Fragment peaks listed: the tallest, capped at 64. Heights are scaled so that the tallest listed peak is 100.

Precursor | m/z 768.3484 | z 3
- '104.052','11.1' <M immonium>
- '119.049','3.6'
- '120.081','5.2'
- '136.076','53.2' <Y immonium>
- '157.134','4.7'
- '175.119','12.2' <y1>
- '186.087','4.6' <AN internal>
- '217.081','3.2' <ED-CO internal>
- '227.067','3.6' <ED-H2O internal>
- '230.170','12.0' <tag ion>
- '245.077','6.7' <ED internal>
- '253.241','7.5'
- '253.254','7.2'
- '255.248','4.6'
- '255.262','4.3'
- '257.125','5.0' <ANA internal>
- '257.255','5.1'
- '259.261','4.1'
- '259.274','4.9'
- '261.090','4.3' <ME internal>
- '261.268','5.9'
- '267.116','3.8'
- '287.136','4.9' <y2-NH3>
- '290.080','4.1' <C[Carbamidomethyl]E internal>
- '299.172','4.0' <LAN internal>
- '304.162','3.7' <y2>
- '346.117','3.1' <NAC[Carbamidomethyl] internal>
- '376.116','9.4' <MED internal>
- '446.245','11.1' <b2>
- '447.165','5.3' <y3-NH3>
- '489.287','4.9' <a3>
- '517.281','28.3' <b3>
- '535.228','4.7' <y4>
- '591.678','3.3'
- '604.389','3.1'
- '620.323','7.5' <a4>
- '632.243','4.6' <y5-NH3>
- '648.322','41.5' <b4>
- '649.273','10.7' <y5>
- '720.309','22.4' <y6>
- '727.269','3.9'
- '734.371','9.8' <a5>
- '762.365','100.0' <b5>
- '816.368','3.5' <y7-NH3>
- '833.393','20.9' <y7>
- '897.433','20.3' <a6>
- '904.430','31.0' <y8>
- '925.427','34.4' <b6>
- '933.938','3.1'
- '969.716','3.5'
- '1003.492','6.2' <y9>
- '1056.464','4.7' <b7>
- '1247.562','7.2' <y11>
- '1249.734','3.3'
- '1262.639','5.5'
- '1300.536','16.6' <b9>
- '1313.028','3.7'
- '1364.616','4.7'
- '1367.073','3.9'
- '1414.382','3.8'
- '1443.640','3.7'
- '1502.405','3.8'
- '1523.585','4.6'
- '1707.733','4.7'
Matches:
1. [TMT6plex]-ESAMNYMEDVALANAC[Carbamidomethyl]ER - very strong
Modifications: a TMT 6/10/11-plex tag on the N-terminus and carbamidomethylation on C16; Elemental formula: C91[13C]4H152N25[15N]O34S3; Calculated monoisotopic mass: 2302.0231 Da; Mass error: +0.1 ppm; Bond coverage: 14 of 17; Protein match: Golgi apparatus protein 1 (MGAL_10B091160, A0A8B6HJY5); Protein positions: 997-1014; Species: Mytilus galloprovincialis; Measured neutral mass: 2302.023 Da

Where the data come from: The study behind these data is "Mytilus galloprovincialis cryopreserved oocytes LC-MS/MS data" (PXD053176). Biological source: Mytilus galloprovincialis. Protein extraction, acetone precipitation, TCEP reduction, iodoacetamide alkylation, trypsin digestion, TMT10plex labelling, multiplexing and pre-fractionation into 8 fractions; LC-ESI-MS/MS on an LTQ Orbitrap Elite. Sample conditions: material: oocytes; multiplexed conditions: seawater control, DMSO 1.5 M, ethylene glycol 1.5 M, each cryoprotectant with flash freezing or monitored slow freezing; fraction: 3. Proteins were subjected to digestion with trypsin. MS used: LTQ Orbitrap Elite.